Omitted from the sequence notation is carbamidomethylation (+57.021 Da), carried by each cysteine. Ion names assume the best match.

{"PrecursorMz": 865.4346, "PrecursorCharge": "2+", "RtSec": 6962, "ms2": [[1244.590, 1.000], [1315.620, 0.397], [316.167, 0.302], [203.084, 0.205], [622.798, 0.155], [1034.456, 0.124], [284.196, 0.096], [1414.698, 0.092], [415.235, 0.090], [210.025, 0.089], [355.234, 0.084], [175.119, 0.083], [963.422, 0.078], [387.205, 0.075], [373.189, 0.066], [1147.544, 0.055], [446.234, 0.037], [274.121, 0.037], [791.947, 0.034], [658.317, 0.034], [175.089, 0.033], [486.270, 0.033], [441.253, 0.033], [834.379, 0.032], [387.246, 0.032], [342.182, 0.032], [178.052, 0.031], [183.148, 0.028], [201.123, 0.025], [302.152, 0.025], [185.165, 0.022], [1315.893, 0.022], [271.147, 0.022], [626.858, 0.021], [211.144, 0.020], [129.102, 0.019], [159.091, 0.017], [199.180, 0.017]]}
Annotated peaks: 175.089 [a2+] | 175.119 [y1+] | 183.148 [internal PL-CO] | 203.084 [b2+] | 211.144 [internal PL] | 284.196 [internal ALV] | 316.167 [b3+] | 355.234 [internal ALVA] | 415.235 [b4+] | 446.234 [y4+] | 486.270 [b5+] | 622.798 [y11++] | 658.317 [y12++] | 834.379 [y7+] | 963.422 [y8+] | 1034.456 [y9+] | 1147.544 [y10+] | 1244.590 [y11+] | 1315.620 [y12+] | 1414.698 [y13+]
Candidates:
1. MALVAPLAECVEAAER | 0.99
Modified residues: only the fixed ones
Error: +0.4 ppm
Bonds covered: 10 of 15
Protein: Probable aminotransferase (PA3659, Q9HXY0)
Measured neutral mass: 1728.855 Da

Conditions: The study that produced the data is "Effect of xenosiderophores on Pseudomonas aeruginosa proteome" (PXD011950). In terms of species, the sample is from Pseudomonas aeruginosa PAO1. Conditions of this sample: strain: PAO1; material: cell lysate; medium: iron-starvation medium. The digesting enzyme was trypsin. Mass spectrometer: Q Exactive.